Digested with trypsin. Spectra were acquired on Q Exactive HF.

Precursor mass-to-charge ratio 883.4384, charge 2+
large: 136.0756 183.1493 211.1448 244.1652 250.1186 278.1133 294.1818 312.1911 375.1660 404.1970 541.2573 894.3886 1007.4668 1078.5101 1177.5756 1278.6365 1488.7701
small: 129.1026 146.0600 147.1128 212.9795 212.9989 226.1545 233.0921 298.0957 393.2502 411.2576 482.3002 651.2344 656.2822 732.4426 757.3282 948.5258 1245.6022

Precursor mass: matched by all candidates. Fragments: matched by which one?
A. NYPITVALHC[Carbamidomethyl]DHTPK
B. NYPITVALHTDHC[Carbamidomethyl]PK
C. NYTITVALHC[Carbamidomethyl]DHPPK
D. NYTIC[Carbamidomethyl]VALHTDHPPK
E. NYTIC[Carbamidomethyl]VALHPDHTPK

Answer: B
In terms of matched b and y ions, the counts are 11 for A, 14 for B, 4 for C, 4 for D and 4 for E.

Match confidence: near certain, 99%
Annotation:
250.1186: a(2)
1488.7701: y(13)
1078.5101: y(9)
136.0756: Y immonium
244.1652: y(2)
894.3886: y(7)
183.1493: int. PI-CO
1278.6365: y(11)
294.1818: int. PIT-H2O
541.2573: y(4)
1007.4668: y(8)
375.1660: b(3)
312.1911: int. PIT
278.1133: b(2)
211.1448: int. PI
1177.5756: y(10)
404.1970: y(3)
298.0957: int. HC[Carbamidomethyl]
411.2576: int. PITV
147.1128: y(1)
757.3282: y(6)
226.1545: y(2)-H2O
482.3002: int. PITVA
656.2822: y(5)
129.1026: y(1)-H2O